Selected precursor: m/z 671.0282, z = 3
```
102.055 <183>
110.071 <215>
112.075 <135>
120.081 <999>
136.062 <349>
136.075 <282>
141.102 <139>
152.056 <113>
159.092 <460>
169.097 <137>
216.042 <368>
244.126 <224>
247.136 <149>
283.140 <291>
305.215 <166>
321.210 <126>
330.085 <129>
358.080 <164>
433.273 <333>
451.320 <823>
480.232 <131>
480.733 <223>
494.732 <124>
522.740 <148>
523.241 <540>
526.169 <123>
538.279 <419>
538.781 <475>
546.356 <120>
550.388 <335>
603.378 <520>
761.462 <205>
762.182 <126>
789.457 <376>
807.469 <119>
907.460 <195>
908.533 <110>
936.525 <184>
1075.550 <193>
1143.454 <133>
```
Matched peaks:
120.081,imm. F
136.075,imm. Y
141.102,internal PA-CO
159.092,imm. W
169.097,internal PA
216.042,imm. Y(ph)
283.140,internal PAN
305.215,whole tag
330.085,internal NY(+79.97)-CO
358.080,internal NY(+79.97)
433.273,b1
451.320,y1
526.169,internal PANY(+79.97)
538.279,y6++
538.781,y6++ iso1
546.356,b2
550.388,y2
603.378,b3
761.462,a4
789.457,b4
907.460,y4
908.533,a5
936.525,b5
1075.550,y6
Peptide matches:
1. (+304.21)-QIGWFPANY(+79.97)VK(+304.21) [firm, 99%]
Mods: a TMTpro tag on the N-terminus, phosphorylation on Y9 and a TMTpro tag on K11 | Precursor mass error: +0.1 ppm | Intensity explained: 71% | Taxon: Homo sapiens

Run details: The sample was obtained from Homo sapiens. Cleavage enzyme: trypsin. Instrument and fragmentation method: Orbitrap Exploris 480, HCD.